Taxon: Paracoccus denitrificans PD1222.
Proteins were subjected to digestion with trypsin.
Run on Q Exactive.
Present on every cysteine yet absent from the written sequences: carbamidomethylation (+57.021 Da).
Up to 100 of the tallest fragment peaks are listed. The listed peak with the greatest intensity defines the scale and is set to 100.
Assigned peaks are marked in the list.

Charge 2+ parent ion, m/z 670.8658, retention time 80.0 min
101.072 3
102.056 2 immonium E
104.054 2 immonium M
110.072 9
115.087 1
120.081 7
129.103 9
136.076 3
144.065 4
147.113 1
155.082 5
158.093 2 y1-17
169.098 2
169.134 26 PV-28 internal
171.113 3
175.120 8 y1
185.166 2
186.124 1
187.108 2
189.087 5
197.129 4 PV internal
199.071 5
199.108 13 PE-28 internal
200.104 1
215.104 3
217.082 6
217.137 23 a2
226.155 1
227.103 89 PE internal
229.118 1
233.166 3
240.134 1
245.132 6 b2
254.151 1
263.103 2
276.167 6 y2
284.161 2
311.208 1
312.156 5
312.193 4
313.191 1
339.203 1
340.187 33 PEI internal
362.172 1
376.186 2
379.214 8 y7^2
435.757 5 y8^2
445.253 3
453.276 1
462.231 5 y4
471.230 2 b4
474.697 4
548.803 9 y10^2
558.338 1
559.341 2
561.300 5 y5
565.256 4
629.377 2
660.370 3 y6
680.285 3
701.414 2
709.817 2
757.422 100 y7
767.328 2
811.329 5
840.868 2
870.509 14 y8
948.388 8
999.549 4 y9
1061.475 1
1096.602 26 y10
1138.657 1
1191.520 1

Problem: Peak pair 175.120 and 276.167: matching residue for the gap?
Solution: The spacing comes out at 101.047. That corresponds to threonine (T), residue mass 101.048.

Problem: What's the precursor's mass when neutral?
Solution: Take the m/z, subtract 1.00728, multiply what remains by 2, and you get 1339.717 Da.

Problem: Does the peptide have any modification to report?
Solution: Nope.

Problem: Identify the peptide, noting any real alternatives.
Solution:
1. LMPEIPVVGETR [confident, 99%]
Probable co-eluting peptide: DTLFDVEEIHMDSESSR [z=3] - b2 217.08, y5 565.26, y6 680.29, y7 811.33, y8 948.39, y9 1061.48